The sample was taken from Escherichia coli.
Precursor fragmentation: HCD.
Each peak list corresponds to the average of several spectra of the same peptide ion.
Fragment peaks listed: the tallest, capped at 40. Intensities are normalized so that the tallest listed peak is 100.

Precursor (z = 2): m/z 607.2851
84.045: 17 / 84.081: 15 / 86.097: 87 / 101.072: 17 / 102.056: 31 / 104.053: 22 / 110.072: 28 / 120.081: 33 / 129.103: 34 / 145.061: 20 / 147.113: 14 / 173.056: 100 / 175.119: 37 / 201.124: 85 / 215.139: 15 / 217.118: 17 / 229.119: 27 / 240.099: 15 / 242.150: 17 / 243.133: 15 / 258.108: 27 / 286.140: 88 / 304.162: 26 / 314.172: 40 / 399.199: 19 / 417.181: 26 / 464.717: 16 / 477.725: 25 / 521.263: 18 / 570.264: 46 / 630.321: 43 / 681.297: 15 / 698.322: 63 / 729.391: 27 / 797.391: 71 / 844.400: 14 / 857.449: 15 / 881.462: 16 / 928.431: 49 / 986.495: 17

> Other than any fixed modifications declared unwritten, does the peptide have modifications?
Yes. Mods: carbamylation on the N-terminus.

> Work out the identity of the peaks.
175.119 → y1+
304.162 → y2+
570.264 → y4+
698.322 → y5+
797.391 → y6+
399.199 → y6++
928.431 → y7+
464.717 → y7++
521.263 → y8++
173.056 → b1+
286.140 → b2+
417.181 → b3+
681.297 → y5-NH3+
145.061 → a1+
84.045 → Imm-E-H2O
86.097 → Imm-L/I
101.072 → Imm-Q
102.056 → Imm-E
104.053 → Imm-M
110.072 → Imm-H

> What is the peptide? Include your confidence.
[Carbamyl]-ELMVQHEER, probability 99%